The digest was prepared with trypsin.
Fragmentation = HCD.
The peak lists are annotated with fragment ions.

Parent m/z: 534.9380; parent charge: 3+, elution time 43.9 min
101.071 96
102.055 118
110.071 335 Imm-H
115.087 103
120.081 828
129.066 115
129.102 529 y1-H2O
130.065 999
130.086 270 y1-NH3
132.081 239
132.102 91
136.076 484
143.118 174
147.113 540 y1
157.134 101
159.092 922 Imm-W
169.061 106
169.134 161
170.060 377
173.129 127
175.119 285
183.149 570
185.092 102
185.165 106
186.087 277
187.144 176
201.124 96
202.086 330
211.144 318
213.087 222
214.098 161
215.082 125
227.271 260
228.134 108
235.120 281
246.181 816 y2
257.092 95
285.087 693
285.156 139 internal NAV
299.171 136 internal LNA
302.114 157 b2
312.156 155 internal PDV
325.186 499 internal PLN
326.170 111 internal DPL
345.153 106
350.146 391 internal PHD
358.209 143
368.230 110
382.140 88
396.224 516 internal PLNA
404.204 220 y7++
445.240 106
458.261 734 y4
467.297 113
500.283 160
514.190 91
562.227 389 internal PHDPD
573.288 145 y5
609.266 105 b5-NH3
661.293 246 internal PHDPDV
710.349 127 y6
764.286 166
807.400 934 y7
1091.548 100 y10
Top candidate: WDPLNAVPHDPDVK
Estimated probability: 99%
Close rivals: none
PTMs: none
Formula: C73H107N19O22
Theoretical neutral mass: 1601.7838 Da
Error: +5.2 ppm
Cleavages seen: 8 of 13
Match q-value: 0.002